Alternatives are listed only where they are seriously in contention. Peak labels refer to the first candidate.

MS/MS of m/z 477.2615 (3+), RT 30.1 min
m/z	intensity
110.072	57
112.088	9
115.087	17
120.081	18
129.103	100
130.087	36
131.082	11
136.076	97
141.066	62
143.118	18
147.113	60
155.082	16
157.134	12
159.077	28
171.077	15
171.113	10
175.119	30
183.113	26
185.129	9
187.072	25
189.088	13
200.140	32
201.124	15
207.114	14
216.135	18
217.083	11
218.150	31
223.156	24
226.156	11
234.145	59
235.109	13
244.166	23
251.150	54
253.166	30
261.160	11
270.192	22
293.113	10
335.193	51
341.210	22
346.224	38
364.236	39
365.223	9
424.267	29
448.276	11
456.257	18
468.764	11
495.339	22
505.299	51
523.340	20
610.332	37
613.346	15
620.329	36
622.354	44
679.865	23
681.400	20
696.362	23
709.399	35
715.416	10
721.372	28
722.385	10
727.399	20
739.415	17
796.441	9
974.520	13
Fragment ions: 147.113 is y1 +K | 234.145 is y2 +S | 335.193 is y3 +T | 448.276 is y4 +L | 505.299 is y5 +G | 620.329 is y6 +D | 721.372 is y7 +T | 974.520 is y10 +PGV | 622.354 is y12^2+ +IR | 679.865 is y13^2+ +D | 187.072 is b2 +AD | 456.257 is b4 +IR | 610.332 is b6 +PG | 709.399 is b7 +V | 129.103 is y1-H2O | 130.087 is y1-NH3 | 216.135 is y2-H2O | 613.346 is y12-H2O^2+ | 159.077 is a2 | 681.400 is a7 | 424.267 is int IRPG | 112.088 is immonium R-NH3
ID: ADIRPGVTDGLTSK (confidence 99%)
Modifications: none
Elemental formula: C60H104N18O22
Precursor mass error: +3.8 ppm
Cleavages seen: 11 of 13
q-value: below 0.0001
From protein: MTH1187 family thiamine-binding protein (OGH68_25240, A0ABY6IBT9)
Residues: 74-87
Organism: Streptomyces peucetius
Measured neutral mass: 1428.763 Da
Residues whose order the peaks leave open: I3-R4, P5-G6

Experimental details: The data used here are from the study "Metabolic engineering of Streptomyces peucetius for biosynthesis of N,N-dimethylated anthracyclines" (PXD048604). Material from Streptomyces peucetius subsp. caesius was analysed. Cleaved with trypsin. Which instrument and fragmentation? Q Exactive HF and HCD.